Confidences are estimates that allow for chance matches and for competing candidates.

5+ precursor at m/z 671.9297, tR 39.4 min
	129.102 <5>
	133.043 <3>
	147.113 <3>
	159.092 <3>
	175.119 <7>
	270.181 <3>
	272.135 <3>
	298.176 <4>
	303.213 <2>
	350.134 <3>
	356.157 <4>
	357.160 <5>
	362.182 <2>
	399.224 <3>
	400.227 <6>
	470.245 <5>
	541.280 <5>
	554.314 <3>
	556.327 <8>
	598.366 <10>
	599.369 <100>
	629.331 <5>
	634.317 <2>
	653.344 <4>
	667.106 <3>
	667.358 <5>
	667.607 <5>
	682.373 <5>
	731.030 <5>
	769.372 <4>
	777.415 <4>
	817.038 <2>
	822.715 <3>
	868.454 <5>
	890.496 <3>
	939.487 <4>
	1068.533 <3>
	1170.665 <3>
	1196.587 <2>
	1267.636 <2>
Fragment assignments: 175.12 -> y1, 303.21 -> y2, 554.31 -> y4, 682.37 -> y5, 868.45 -> y6, 939.49 -> y7, 470.25 -> y7++, 1068.53 -> y8, 1196.59 -> y9, 1267.64 -> y10, 634.32 -> y10++, 731.03 -> y19+++, 769.37 -> y20+++, 822.72 -> y21+++, 129.10 -> b2++, 777.42 -> b6, 890.50 -> b7, 133.04 -> imm C(cam), 159.09 -> imm W
Best candidate: KKEYVELC[Carbamidomethyl]DAAGRPDQEVAQEAWQNHKR
Conf.: 0.99
Modifications: carbamidomethylation on C8
Formula: C143H223N45O47S
Precursor mass error: -1.3 ppm
Cleavages seen: 14 of 27
Taxon: Homo sapiens
Observed mass: 3354.612 Da
Stretches of unproven order: E3-E6, A10-V18, N25-H26

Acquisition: The analysed material came from Homo sapiens. The sample: clinical group: histologically normal; time: fetal; material: ovary; extract: basic reversed-phase peptide fractionation; method: basic reversed-phase fractionation, LTQ Orbitrap Elite; fraction: 14. Protein digestion was performed with trypsin. Acquired with HCD fragmentation.